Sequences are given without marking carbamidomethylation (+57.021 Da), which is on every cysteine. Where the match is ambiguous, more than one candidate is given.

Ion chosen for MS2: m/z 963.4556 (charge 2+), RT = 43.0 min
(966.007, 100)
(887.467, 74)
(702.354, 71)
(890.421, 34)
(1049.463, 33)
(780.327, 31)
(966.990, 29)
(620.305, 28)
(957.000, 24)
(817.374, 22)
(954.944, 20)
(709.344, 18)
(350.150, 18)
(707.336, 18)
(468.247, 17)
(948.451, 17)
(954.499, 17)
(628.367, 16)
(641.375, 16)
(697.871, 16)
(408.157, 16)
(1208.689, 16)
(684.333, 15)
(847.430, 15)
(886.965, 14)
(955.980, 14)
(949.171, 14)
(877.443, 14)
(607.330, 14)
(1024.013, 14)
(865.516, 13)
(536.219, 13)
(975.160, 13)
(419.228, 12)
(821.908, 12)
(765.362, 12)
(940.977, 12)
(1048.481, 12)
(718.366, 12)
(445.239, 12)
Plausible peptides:
- FPVEFSGIMTDPWGNTK, probable
Elemental formula: C89H128N20O26S
Monoisotopic mass: 1924.9029 Da
Precursor error: -3.3 ppm
Matched intensity: 25%
Bond coverage: 6 of 16
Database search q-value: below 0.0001
Stretches of unproven order: F1-F5, G7-I8, M9-T10, P12-W13, G14-K17
Ions assigned:
y4: 419.228
y6: 702.354
y7: 817.374
y9: 1049.463
b5: 620.305
b6: 707.336
b8: 877.443
precursor-NH3^2+: 954.944

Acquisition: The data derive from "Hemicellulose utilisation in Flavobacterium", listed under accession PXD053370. The sample comes from Flavobacterium sp. F52. Recorded for this sample: material: whole cells; medium: minimal A medium with glucose. The proteins were cleaved with trypsin. Analysis was carried out on Orbitrap Fusion.